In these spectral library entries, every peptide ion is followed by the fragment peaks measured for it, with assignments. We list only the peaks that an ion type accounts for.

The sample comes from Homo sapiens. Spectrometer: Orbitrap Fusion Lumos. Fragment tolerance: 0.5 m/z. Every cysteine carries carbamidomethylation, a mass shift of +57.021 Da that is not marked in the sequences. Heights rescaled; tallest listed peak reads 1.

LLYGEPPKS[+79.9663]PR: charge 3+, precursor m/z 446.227
<peaks>
136.1 ... 0.55 (Imm-Y)
175.1 ... 0.48 (y1+)
199.2 ... 0.87 (a2+)
227.2 ... 0.31 (b2+)
272.1 ... 1.00 (y2+)
332.3 ... 0.48 (y6-H3PO4++)
341.1 ... 0.52 (y3-H3PO4+)
381.3 ... 0.86 (y6++)
413.6 ... 0.16 (parent-H3PO4+++)
506.8 ... 0.44 (y9-H3PO4++)
555.9 ... 0.17 (y9++)
566.4 ... 0.26 (y5-H3PO4+)
663.4 ... 0.59 (y6-H3PO4+)
761.4 ... 0.39 (y6+)
849.5 ... 0.18 (y8-H3PO4+)
</peaks>
Confidence in the match: high, 99%

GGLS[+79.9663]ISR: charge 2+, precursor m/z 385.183
<peaks>
175.1 ... 0.23 (y1+)
200.2 ... 0.74 (a3+)
228.1 ... 0.06 (b3+)
245.2 ... 0.05 (y2-NH3+)
262.1 ... 0.18 (y2+)
375.2 ... 0.18 (y3+)
444.3 ... 1.00 (y4-H3PO4+)
445.2 ... 0.21 (y4-H3PO4+ isotope)
542.3 ... 0.11 (y4+)
557.4 ... 0.26 (y5-H3PO4+)
558.4 ... 0.07 (y5-H3PO4+ isotope)
</peaks>
Confidence in the match: high, 98%